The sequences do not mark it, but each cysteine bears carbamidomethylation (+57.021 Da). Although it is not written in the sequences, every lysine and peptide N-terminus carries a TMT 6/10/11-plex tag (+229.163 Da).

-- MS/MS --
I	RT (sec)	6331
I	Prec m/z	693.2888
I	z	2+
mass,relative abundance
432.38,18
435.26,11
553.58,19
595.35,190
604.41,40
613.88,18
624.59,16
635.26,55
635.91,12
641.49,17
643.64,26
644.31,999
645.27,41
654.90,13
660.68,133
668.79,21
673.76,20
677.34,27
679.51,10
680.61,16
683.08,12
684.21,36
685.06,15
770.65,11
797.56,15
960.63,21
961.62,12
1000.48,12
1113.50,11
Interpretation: SDS[Phospho]NAS[Phospho]FLR
Match confidence: 70%
Not ruled out: S[Phospho]DSNAS[Phospho]FLR, 15%; S[Phospho]DS[Phospho]NASFLR, 10%
These differ only in where the modification sits.
From protein: Ankyrin-2 (Ank2, Q8C8R3)
Residues: 29-37
Interpreted peaks (best match): 644.31 -> precursor-98(2+); 684.21 -> precursor-18(2+); 1000.48 -> b7-98; 1113.50 -> b8-98

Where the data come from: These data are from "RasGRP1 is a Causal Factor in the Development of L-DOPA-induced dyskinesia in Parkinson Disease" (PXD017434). Organism of origin: Mus musculus. Striatum lysed in RIPA, acetone precipitated, reduced/alkylated, trypsin digested, TMT labelled and pooled; phosphopeptides enriched with Fe-NTA; nanoLC on PepMap C18 (240 min gradient), Orbitrap Fusion SPS-MS3. Sample conditions: material: striatum; treatment: L-DOPA; extract: phosphopeptide enrichment (Fe-NTA). The proteins underwent trypsin digestion. Instrument: Orbitrap Fusion; fragmentation: CID. The fragment scans are low resolution (about ±0.5 m/z).